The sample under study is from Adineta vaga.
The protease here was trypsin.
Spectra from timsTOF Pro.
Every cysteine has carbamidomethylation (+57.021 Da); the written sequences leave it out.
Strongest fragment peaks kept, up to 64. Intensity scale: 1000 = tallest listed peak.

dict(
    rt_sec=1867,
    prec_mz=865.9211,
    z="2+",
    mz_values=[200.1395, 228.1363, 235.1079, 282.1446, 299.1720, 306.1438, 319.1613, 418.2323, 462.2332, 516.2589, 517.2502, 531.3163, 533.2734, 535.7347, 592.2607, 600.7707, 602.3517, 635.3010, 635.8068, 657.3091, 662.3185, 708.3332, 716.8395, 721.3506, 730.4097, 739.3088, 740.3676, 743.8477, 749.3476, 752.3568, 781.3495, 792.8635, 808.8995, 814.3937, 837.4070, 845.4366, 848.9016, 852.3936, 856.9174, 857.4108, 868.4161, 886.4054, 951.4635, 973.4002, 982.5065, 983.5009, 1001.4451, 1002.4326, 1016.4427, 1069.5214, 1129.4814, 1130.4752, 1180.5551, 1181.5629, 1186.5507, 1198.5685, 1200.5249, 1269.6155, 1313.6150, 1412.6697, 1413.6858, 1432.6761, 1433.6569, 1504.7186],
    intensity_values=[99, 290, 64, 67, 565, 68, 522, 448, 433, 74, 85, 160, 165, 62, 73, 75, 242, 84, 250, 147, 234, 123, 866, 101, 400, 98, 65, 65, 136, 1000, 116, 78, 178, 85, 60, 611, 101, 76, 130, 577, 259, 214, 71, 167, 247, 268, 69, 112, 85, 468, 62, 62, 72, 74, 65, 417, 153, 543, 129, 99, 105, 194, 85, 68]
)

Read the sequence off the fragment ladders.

Precursor m/z 865.9211, charge 2+, neutral mass 1729.828 Da.

From a start of water plus a proton (19.018), the y ions read from the C-terminal end:
y ion 319.1613: +300.1435 = a gap, left open
y ion 418.2323: +99.0710 = V
y ion 531.3163: +113.0840 = L/I
y ion 602.3517: +71.0354 = A
y ion 730.4097: +128.0580 = Q
y ion 845.4366: +115.0269 = D
y ion 982.5065: +137.0699 = H
y ion 1069.5214: +87.0149 = S
y ion 1198.5685: +129.0471 = E
y ion 1269.6155: +71.0470 = A
y ion 1432.6761: +163.0606 = Y
Going from the last y ion to the whole peptide (MH+): 298.16 = a gap, left open

b ions in order from the N-terminus, measured from a proton (1.007):
b2 228.1363: +227.1290 = a mass that would fit A + R, or L/I + N, or Q + V
b3 299.1720: +71.0357 = A
b4 462.2332: +163.0612 = Y
b5 533.2734: +71.0402 = A
b6 662.3185: +129.0451 = E
b7 749.3476: +87.0291 = S
b8 886.4054: +137.0578 = H
b9 1001.4451: +115.0397 = D
b11 1200.5249: +199.0798 = a mass that would fit A + Q
b12 1313.6150: +113.0901 = L/I
b13 1412.6697: +99.0547 = V
Last b ion to whole peptide (MH+, less water): 300.15 = a gap, left open

Reading, N- to C-terminus: [gap 227.1290]AYAESHDQALV[gap 300.1435] (unresolved stretches are given as masses). Leu and Ile weigh the same, so both are written L.

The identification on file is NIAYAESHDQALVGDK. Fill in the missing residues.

227.1290 = NI (calculated 227.127)
300.1435 = GDK (calculated 300.143)
Total: 1729.827 Da calculated, 1729.828 Da from the precursor.

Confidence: firm, 99%
Fragment ions:
y3: 319.1613
y4: 418.2323
y5: 531.3163
y6: 602.3517
y7: 730.4097
y8: 845.4366
y9: 982.5065
y10: 1069.5214
y11: 1198.5685
y12: 1269.6155
y12^2: 635.3010
y13: 1432.6761
y13^2: 716.8395
y14^2: 752.3568
y15^2: 808.8995
b2: 228.1363
b3: 299.1720
b4: 462.2332
b5: 533.2734
b6: 662.3185
b7: 749.3476
b8: 886.4054
b9: 1001.4451
b10: 1129.4814
b11: 1200.5249
b11^2: 600.7707
b12: 1313.6150
b12^2: 657.3091
b13: 1412.6697
b15^2: 792.8635
y11-H2O: 1180.5551
y11-NH3: 1181.5629
y13-NH3^2: 708.3332
y14-NH3^2: 743.8477
b3-NH3: 282.1446
b11-NH3^2: 592.2607
a2: 200.1395
a7: 721.3506
prec-H2O^2: 856.9174
prec-NH3^2: 857.4108
internal AY: 235.1079
internal AYA: 306.1438
b10+i: 1130.4752